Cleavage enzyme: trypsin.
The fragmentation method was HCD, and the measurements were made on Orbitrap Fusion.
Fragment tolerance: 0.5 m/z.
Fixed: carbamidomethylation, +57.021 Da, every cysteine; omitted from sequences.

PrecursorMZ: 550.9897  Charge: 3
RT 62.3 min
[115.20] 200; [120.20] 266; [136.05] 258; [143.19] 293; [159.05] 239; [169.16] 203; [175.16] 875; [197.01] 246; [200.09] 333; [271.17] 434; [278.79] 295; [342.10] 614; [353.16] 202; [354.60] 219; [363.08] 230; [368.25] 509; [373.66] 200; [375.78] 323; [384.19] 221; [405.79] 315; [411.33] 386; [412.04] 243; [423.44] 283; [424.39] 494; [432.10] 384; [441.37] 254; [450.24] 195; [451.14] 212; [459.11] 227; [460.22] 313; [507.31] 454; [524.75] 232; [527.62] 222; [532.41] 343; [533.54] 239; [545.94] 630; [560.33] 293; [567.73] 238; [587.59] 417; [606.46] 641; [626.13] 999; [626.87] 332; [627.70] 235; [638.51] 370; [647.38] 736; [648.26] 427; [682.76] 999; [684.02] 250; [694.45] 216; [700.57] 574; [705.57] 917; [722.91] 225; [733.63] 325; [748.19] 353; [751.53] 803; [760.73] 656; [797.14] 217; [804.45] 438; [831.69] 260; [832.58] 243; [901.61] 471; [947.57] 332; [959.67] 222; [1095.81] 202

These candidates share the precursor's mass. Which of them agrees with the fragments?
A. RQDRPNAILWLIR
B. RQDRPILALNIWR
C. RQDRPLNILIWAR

A, which is RQDRPNAILWLIR.

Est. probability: 99%
Ions assigned: 626.13 = b10^2 | 682.76 = b11^2 | 175.16 = y1 | 700.57 = y5 | 587.59 = y4 | 748.19 = y12^2 | 626.87 = y10^2 | 278.79 = b4^2 | 143.19 = b2^2 | 684.02 = y11^2 | 159.05 = imm. W | 384.19 = b6^2 | 1095.81 = y9